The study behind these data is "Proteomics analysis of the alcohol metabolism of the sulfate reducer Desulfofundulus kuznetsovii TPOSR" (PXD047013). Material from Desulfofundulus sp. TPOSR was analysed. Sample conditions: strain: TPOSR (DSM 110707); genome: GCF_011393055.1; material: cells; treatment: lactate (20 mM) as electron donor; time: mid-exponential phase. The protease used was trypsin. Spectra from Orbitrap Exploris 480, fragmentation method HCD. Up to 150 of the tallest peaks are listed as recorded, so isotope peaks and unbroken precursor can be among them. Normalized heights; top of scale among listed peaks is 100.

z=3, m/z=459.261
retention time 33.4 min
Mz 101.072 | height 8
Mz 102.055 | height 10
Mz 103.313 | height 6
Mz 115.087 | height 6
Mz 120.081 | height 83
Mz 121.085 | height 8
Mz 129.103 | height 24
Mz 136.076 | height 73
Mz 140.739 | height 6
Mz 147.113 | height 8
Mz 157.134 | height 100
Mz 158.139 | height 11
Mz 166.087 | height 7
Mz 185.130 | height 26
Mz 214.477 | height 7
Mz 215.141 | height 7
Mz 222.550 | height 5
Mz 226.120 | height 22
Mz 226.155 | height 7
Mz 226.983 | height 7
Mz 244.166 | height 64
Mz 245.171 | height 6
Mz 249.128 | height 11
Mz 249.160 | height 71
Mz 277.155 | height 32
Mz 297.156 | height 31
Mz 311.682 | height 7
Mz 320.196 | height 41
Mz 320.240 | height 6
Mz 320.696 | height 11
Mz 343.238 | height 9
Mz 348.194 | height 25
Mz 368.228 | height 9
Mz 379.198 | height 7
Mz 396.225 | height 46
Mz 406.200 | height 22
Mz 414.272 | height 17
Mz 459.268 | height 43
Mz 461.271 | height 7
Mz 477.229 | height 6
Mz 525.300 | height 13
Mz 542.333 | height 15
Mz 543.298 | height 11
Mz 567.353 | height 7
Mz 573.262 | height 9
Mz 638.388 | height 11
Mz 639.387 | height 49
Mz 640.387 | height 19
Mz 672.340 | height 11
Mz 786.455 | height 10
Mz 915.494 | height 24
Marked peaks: 101.07 = Q immonium; 102.06 = E immonium; 120.08 = F immonium; 121.09 = F immonium isotope; 129.10 = y1-H2O+; 136.08 = Y immonium; 147.11 = y1+; 157.13 = a2+; 158.14 = a2+ isotope; 185.13 = b2+; 226.12 = int PQ; 226.16 = y2-H2O+; 244.17 = y2+; 245.17 = y2+ isotope; 249.16 = int IY-CO; 277.16 = int IY; 297.16 = int PQA; 311.68 = y6-NH3++; 320.20 = y6++; 320.70 = y6++ isotope; 343.24 = y3+; 348.19 = b3+; 396.23 = int PQAV; 406.20 = int YIE; 414.27 = y4+; 461.27 = b4+; 525.30 = y5-NH3+; 542.33 = y5+; 639.39 = y6+; 640.39 = y6+ isotope; 786.46 = y7+; 915.49 = y8+
Sequences that fit:
#1 AIYIEFPQAVPK | 0.99
Chemical formula: C67H102N14O17; Intensity explained: 83%; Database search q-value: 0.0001